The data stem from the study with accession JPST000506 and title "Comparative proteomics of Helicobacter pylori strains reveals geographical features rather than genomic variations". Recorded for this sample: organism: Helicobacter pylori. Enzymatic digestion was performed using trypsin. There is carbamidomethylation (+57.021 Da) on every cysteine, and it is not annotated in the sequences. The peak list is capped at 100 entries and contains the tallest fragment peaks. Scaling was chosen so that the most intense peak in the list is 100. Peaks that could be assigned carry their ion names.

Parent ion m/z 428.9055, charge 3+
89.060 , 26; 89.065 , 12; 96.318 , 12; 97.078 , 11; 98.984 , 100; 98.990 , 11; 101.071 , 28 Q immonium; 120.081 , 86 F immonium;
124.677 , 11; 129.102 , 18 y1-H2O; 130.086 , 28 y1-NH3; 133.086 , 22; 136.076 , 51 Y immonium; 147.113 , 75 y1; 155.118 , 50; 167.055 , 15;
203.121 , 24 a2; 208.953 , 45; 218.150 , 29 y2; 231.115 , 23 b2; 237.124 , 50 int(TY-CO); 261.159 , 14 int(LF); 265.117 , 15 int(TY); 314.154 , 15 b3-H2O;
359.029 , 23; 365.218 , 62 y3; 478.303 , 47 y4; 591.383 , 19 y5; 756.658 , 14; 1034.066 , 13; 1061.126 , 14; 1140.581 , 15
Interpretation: VMTYAQLLFAK
Match confidence: secure, 99%
Calculated mass: 1283.6948 Da
Precursor mass error: -0.1 ppm
Cleavages seen: 6 of 10